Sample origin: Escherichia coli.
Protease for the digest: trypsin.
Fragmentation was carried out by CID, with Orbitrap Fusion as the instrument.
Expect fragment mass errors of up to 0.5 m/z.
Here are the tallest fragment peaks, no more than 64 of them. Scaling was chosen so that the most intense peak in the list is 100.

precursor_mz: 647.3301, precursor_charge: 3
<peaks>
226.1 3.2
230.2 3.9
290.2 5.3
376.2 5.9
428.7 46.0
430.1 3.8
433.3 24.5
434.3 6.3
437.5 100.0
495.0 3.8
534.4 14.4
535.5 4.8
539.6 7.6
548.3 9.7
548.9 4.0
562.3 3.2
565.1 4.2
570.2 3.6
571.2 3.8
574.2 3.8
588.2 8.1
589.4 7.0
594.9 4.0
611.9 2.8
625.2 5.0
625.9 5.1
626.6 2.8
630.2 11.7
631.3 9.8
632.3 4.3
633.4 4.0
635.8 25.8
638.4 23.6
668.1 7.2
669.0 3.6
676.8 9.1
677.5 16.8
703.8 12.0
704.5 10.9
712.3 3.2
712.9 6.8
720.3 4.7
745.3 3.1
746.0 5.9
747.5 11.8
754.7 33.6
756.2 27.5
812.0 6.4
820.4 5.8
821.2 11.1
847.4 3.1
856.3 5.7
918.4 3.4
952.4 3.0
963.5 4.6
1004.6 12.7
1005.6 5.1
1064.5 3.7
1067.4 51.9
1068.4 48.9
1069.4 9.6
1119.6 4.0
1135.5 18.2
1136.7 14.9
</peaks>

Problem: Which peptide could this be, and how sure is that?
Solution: ASAAESAGGHLDPQNTGK[TMT6plex] (high)

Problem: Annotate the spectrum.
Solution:
y6 2+: 437.5
b12: 1067.4
b16 2+: 754.7
y13 2+: 756.2
y2: 433.3
y3 or b12 2+: 534.4
y11 2+: 676.8
b7: 588.2
y2 isotope: 434.3
y1: 376.2
y14 2+: 820.4
b3: 230.2
b5: 430.1
b7-H2O: 570.2
y12 2+: 712.3
b11: 952.4